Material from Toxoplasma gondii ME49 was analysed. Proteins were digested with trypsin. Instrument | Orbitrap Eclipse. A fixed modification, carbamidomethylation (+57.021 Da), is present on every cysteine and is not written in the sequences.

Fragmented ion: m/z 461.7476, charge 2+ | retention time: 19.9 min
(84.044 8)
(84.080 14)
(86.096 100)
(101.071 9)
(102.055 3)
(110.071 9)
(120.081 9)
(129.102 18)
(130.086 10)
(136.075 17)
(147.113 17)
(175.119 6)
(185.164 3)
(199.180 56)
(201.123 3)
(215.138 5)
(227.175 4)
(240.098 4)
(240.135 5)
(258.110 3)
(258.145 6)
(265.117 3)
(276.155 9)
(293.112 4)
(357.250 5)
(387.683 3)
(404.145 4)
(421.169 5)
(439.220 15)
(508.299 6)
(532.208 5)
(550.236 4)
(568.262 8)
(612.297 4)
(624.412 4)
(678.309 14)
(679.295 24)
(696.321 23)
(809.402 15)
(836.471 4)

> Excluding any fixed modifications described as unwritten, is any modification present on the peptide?
No, there is none to report.

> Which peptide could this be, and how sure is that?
{"LIQEYEK": 0.99}

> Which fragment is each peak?
imm L/I (86.096) | a2 (199.180) | y5-17 (679.295) | y5 (696.321) | y1-18 (129.102) | imm Y (136.075) | y1 (147.113) | y3 (439.220) | y6 (809.402) | y5-18 (678.309) | imm K-17 (84.080) | y1-17 (130.086) | imm Q (101.071) | y2 (276.155) | imm E-18 (84.044) | y4 (568.262) | y2-18 (258.145) | QEY internal (421.169) | QE-18 internal (240.098) | b2 (227.175) | EY internal (293.112) | QE internal (258.110) | EY-28 internal (265.117) | imm E (102.055)

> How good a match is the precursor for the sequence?
The expected m/z is 461.7477, making the error -0.1 ppm.

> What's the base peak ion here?
The signal at m/z 86.096 is annotated imm L/I: the immonium ion of leucine or isoleucine.